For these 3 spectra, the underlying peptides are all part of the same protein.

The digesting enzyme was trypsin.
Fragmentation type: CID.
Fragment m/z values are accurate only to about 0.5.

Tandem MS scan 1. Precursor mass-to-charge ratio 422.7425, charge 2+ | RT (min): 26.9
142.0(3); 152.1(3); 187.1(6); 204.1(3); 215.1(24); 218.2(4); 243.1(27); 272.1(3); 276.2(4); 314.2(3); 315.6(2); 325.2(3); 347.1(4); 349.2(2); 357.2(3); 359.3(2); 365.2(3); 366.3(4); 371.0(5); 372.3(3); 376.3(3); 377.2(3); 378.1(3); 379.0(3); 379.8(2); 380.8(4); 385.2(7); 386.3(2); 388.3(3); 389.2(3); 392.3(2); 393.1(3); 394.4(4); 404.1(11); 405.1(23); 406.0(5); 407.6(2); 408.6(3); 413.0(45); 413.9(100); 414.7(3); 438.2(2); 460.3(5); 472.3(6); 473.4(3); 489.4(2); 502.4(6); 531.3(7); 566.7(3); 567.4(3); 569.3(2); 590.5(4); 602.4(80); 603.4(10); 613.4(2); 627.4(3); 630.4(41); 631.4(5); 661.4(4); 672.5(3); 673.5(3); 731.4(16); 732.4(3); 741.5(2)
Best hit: LEAALEAK
Probability correct: 99%
Alternative assignments: none
Peak labels:
  215.1 a2
  218.2 y2
  243.1 b2
  314.2 b3
  385.2 b4
  386.3 b4 iso1
  413.9 p-H2O^2+
  460.3 y4
  531.3 y5
  602.4 y6
  603.4 y6 iso1
  627.4 b6
  731.4 y7
  732.4 y7 iso1

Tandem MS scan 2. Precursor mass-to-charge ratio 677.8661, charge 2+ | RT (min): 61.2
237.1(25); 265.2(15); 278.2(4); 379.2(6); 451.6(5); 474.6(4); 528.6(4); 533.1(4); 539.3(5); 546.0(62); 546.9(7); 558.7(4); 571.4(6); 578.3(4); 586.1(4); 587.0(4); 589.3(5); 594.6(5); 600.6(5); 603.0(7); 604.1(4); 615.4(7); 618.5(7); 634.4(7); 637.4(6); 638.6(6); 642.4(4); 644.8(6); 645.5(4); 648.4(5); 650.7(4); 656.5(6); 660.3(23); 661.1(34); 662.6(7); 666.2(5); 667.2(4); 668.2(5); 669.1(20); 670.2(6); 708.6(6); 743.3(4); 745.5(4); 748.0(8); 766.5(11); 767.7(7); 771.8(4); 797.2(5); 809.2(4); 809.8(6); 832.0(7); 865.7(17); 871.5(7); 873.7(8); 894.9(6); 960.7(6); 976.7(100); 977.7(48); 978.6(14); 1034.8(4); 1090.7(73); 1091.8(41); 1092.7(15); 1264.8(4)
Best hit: TYNPIEYTLLK
Probability correct: 98%
Alternative assignments: none
Peak labels:
  237.1 a2
  265.2 b2
  379.2 b3
  474.6 y4
  546.0 y9^2+
  571.4 b5-H2O
  589.3 b5
  637.4 y5
  669.1 p-H2O^2+
  766.5 y6
  767.7 y6 iso1
  976.7 y8
  977.7 y8 iso1
  1090.7 y9
  1091.8 y9 iso1

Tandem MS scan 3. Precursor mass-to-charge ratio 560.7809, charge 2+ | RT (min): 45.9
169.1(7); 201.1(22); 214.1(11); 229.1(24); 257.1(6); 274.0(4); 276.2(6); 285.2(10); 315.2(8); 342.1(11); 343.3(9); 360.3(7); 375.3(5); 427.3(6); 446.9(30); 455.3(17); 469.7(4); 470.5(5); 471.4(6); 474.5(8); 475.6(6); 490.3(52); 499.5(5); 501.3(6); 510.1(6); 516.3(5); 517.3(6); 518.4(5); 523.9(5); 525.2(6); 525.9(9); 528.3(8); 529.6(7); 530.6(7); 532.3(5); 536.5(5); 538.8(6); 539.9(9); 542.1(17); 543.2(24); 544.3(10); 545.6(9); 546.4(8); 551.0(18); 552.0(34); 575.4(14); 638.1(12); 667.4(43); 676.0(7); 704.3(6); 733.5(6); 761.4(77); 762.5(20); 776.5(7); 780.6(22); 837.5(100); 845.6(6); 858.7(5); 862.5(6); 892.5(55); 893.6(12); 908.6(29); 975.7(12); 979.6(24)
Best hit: DLMGETVVEK
Probability correct: 99%
Alternative assignments: none
Peak labels:
  201.1 a2
  229.1 b2
  276.2 y2
  342.1 b3-H2O
  360.3 b3
  375.3 y3
  446.9 y8^2+
  528.3 b5-H2O
  552.0 p-H2O^2+
  575.4 y5
  761.4 y7
  762.5 y7 iso1
  845.6 b8
  892.5 y8
  893.6 y8 iso1

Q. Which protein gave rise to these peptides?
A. DNA polymerase III PolC-type (polC, A0A1M6CCU0, Butyrivibrio fibrisolvens).